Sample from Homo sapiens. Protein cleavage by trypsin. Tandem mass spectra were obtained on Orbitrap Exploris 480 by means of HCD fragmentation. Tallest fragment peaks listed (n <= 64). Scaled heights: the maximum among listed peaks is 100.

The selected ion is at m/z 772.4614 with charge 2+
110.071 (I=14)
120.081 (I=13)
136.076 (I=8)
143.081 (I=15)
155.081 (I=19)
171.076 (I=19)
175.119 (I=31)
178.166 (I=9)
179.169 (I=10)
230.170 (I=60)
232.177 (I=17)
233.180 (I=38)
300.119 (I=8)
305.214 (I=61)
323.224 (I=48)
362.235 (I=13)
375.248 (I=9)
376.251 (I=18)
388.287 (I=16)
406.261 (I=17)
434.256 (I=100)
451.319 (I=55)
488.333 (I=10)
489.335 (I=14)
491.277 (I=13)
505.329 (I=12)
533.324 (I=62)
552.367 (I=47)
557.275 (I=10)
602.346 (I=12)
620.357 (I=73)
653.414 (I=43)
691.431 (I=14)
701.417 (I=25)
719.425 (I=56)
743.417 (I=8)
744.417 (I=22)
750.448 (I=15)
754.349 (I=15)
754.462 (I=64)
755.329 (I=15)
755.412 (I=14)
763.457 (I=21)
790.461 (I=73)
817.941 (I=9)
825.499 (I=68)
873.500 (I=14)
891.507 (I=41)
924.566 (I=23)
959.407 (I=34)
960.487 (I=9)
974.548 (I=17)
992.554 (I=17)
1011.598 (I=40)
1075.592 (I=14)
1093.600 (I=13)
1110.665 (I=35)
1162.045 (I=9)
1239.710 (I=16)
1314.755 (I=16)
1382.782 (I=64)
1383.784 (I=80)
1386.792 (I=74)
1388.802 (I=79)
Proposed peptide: (+304.21)-EVSVATTTK(+304.21)
Chance of being right: 99%
Could also be: none in contention
Modifications: a TMTpro tag on the N-terminus and a TMTpro tag on K9
Formula: C55[13C]14H120N12[15N]4O22
Precursor error: -2.1 ppm
Bond coverage: 8 of 8
Protein match: Apolipoprotein B-100 (APOB, P04114)
Peak labels: 305.214 tag ion | 406.261 a1 | 434.256 b1 | 451.319 y1 | 505.329 a2 | 533.324 b2 | 552.367 y2 | 602.346 b3-H2O | 620.357 b3 | 653.414 y3 | 691.431 a4 | 701.417 b4-H2O | 719.425 b4 | 754.462 y4 | 763.457 prec-H2O^2+ | 790.461 b5 | 825.499 y5 | 873.500 b6-H2O | 891.507 b6 | 924.566 y6 | 974.548 b7-H2O | 992.554 b7 | 1011.598 y7 | 1075.592 b8-H2O | 1093.600 b8 | 1110.665 y8